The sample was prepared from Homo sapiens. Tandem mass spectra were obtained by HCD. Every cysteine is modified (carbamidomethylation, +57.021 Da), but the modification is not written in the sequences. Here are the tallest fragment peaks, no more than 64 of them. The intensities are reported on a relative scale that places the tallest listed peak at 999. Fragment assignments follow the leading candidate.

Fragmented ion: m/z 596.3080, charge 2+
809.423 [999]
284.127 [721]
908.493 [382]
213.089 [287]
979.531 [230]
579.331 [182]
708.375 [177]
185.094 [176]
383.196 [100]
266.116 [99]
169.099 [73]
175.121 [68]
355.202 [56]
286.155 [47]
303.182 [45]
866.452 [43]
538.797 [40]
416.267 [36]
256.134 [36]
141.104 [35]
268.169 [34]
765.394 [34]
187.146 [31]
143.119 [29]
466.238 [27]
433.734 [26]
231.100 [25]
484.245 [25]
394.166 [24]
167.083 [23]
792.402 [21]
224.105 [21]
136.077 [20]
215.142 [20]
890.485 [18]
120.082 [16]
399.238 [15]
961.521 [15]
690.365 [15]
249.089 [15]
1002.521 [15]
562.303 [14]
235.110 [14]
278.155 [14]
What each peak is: 175.12 -> y1 +R, 303.18 -> y2 +Q, 416.27 -> y3 +I, 579.33 -> y4 +Y, 708.38 -> y5 +E, 809.42 -> y6 +T, 908.49 -> y7 +V, 979.53 -> y8 +A, 538.80 -> y9(2+) +P, 213.09 -> b2 +DP, 284.13 -> b3 +A, 383.20 -> b4 +V, 484.25 -> b5 +T, 286.16 -> y2-NH3, 399.24 -> y3-NH3, 562.30 -> y4-NH3, 690.37 -> y5-H2O, 792.40 -> y6-NH3, 890.49 -> y7-H2O, 961.52 -> y8-H2O, 266.12 -> b3-H2O, 466.24 -> b5-H2O, 185.09 -> a2, 256.13 -> a3, 355.20 -> a4, 141.10 -> PA-CO internal, 169.10 -> PA internal, 231.10 -> TE internal, 268.17 -> PAV internal, 394.17 -> TEY internal, 136.08 -> imm. Y
Match: DPAVTEYIQR (0.99)
Modified residues: none
Molecular formula: C52H82N14O18
Theoretical neutral mass: 1190.5932 Da
Mass error: +7.0 ppm
Share of listed intensity explained: 93%
Source protein: Fructose-1,6-bisphosphatase 1 (FBP1, P09467)
Observed mass: 1190.601 Da
Order taken from the database: none